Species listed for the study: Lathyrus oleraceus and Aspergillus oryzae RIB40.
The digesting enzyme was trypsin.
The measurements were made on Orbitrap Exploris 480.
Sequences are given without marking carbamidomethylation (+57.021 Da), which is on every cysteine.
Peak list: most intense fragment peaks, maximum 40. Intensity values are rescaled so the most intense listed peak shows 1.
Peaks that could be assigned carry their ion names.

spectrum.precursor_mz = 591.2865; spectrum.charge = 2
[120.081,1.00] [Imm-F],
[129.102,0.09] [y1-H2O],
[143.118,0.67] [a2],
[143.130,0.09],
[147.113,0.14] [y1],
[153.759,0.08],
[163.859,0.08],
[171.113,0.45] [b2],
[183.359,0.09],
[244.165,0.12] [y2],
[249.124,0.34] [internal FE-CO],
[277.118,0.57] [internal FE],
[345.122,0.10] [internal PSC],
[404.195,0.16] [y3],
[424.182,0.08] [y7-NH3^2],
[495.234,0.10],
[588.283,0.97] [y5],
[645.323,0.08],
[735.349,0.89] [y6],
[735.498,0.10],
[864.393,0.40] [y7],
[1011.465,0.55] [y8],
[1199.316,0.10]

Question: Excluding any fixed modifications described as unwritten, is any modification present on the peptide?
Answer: The answer is no.

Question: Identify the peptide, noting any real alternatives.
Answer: AVFEFPSCPK
Match confidence: very strong, 99%

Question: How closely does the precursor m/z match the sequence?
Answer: The calculated m/z is 591.2866, so the error is -0.2 ppm.